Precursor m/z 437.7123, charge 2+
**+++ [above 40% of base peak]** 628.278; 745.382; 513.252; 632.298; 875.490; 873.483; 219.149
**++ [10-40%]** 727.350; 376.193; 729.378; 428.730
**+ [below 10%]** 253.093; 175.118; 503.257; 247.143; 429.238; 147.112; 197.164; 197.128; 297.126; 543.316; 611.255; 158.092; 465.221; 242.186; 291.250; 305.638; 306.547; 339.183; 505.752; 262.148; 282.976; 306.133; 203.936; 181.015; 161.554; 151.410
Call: FVDHNSR - near certain
Modified residues: none | Mass error: +0.8 ppm | Intensity explained: 49% | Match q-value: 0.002 | Observed mass: 873.410 Da
What each peak is:
- y1, 175.12
- y2, 262.15
- y3, 376.19
- y4, 513.25
- y5, 628.28
- y6, 727.35
- b2, 247.14
- y1-NH3, 158.09
- y5-NH3, 611.26
- y5-H2O 2+, 305.64
- y5-NH3 2+, 306.13
- a2, 219.15
- int(DH), 253.09

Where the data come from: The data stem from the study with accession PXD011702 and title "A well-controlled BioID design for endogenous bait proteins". Origin (species): Homo sapiens. Experimental condition: strain: HCT116; material: cells; treatment: doxorubicin and biotin; dose: doxorubicin 1 µM; biotin 50 µM; time: 24 h; medium: McCoy's 5A with dialyzed FBS; extract: streptavidin enrichment of biotinylated proteins. Proteins were digested with trypsin. Instrument used: Q Exactive. Charge deconvolution was applied to those fragments whose charge was readable.